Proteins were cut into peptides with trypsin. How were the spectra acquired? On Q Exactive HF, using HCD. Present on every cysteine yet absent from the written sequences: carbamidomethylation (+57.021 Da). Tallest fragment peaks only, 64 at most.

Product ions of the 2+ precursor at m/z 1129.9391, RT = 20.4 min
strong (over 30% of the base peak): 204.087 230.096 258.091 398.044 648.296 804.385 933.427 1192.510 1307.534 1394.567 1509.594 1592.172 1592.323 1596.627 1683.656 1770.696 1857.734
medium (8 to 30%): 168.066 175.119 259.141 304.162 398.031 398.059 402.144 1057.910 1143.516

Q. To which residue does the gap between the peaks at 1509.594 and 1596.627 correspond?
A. The peaks are 87.033 apart, matching serine (S) with residue mass 87.032.

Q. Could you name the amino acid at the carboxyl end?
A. Arginine, written R.

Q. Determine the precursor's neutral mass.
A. That works out to 2257.864 Da: (m/z − 1.00728) × 2.

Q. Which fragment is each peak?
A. 175.119 y1 +R; 304.162 y2 +E; 648.296 y5 +SQE; 804.385 y7 +GV; 933.427 y8 +E; 1192.510 y11 +SGD; 1307.534 y12 +D; 1394.567 y13 +S; 1509.594 y14 +D; 1596.627 y15 +S; 1683.656 y16 +S; 1770.696 y17 +S; 1857.734 y18 +S; 1057.910 y20^2 +PC; 402.144 b4; 230.096 int PC-CO; 258.091 int PC

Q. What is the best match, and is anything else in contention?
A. SGPCSSSSDSDSGDEGVSQEER
How sure: near certain, 99%

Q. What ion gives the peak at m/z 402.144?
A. The identity of the m/z 402.144 peak is b4: the first 4 residues (SGPC), charge 1+.

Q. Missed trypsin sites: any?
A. Zero.